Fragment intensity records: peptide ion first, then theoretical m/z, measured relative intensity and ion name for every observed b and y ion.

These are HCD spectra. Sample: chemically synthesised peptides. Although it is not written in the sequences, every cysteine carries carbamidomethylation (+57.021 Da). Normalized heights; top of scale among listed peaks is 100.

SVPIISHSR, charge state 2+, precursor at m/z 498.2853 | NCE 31
```text
175.119: 1 (y1)
187.108: 7 (b2)
262.151: 2 (y2)
284.160: 2 (b3)
300.167: 3 (y5^2)
356.709: 4 (y6^2)
399.210: 4 (y3)
405.235: 100 (y7^2)
486.242: 21 (y4)
599.326: 54 (y5)
712.410: 12 (y6)
809.463: 34 (y7)
```

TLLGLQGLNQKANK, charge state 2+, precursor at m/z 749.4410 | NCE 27
```text
147.113: 9 (y1)
215.139: 53 (b2)
261.156: 15 (y2)
328.223: 12 (b3)
332.193: 18 (y3)
385.245: 26 (b4)
460.288: 9 (y4)
498.329: 12 (b5)
500.780: 6 (y9^2)
557.322: 8 (y10^2)
585.833: 37 (y11^2)
588.346: 5 (y5)
619.367: 1 (b12^2)
626.387: 7 (b6)
642.375: 100 (y12^2)
676.388: 2 (b13^2)
683.409: 3 (b7)
698.917: 7 (y13^2)
702.389: 17 (y6)
796.493: 3 (b8)
815.473: 8 (y7)
872.495: 65 (y8)
1000.553: 39 (y9)
1038.594: 5 (b10)
1113.637: 11 (y10)
1166.689: 2 (b11)
1170.659: 45 (y11)
1237.726: 8 (b12)
1283.743: 18 (y12)
1351.769: 5 (b13)
```

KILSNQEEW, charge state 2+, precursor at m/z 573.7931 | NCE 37
```text
205.097: 100 (y1)
242.186: 10 (b2)
278.676: 4 (b5^2)
334.140: 3 (y2)
342.706: 2 (b6^2)
355.270: 34 (b3)
442.302: 9 (b4)
556.345: 11 (b5)
684.404: 19 (b6)
813.446: 20 (b7)
942.489: 19 (b8)
```